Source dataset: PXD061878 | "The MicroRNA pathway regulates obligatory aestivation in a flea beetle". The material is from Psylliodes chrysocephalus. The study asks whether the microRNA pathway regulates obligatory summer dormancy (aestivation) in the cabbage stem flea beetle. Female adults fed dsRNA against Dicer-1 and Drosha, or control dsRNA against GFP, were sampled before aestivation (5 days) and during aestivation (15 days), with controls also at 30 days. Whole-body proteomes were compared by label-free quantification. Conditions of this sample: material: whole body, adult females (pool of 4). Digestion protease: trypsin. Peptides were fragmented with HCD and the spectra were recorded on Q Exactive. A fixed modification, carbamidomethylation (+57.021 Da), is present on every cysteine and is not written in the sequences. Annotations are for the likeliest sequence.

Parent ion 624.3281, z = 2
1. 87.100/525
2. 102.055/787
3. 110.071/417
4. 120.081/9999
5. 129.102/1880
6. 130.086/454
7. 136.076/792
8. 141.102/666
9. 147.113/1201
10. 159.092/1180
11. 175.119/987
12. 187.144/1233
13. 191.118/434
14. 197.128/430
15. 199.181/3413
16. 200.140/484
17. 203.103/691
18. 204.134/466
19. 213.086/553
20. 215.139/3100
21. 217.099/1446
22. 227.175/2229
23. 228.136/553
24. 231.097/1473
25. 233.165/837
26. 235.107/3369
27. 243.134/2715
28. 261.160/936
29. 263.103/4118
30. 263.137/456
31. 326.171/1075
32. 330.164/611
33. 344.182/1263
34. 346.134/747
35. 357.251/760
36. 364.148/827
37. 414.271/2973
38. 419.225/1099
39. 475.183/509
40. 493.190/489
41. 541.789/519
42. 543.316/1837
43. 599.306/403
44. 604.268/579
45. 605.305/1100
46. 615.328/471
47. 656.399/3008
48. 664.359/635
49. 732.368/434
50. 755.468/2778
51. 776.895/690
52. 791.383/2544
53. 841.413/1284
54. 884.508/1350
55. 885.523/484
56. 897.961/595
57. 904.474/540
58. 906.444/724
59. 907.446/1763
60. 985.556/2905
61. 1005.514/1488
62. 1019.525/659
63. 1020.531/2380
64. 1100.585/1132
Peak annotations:
  102.06 E immonium
  120.08 F immonium
  129.10 y1-H2O
  130.09 y1-NH3
  147.11 y1
  203.10 int TE-CO
  213.09 int TE-H2O
  215.14 int LE-CO
  231.10 int TE
  235.11 a2
  243.13 int LE
  263.10 b2
  330.16 int TEV
  357.25 y3
  364.15 b3
  414.27 y4
  475.18 b4-H2O
  493.19 b4
  541.79 y10-H2O 2+
  543.32 y5
  615.33 p-H2O 2+
  656.40 y6
  755.47 y7
  884.51 y8
  985.56 y9
  1100.59 y10
Match: FDTEVLEGPLK, very high, 99%
Modifications: none
Formula: C57H90N12O19
Theoretical neutral mass: 1246.6445 Da
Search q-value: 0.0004
Protein's organism: Psylliodes chrysocephalus
Observed mass: 1246.642 Da